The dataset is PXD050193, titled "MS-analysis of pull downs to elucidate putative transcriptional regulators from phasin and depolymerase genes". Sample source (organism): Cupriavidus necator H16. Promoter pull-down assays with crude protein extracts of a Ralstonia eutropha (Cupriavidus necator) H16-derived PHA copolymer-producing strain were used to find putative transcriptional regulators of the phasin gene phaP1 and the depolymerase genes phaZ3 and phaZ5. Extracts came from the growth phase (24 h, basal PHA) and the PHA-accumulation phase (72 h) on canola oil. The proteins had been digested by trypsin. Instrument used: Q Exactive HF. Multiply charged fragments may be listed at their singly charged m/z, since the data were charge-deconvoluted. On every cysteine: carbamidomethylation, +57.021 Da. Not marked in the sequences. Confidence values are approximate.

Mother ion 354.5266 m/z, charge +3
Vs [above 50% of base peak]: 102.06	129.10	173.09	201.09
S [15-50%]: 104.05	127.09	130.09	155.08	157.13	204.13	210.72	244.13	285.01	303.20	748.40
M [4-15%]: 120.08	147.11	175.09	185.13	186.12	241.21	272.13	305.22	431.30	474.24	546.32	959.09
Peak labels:
  102.06 immonium E
  104.05 immonium M
  129.10 y(1)-H2O
  130.09 y(1)-NH3
  147.11 y(1)
  157.13 a(2)
  185.13 b(2)
  186.12 y(2)-H2O
  204.13 y(2)
  272.13 int AEA
  303.20 y(3)
  431.30 y(4)
  474.24 int MDKV
  546.32 y(5)
  748.40 y(7)
Matches:
  IAEAMDKVGK, 99%
PTMs: none; Elemental formula: C45H80N12O15S; Calculated monoisotopic mass: 1060.5587 Da; Error: -0.7 ppm; Explained intensity: 50%; Bonds covered: 7 of 9; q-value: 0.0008; Protein: Chaperonin GroEL (groEL, Q0KDR7); Location: 162-171; Protein's organism: Cupriavidus necator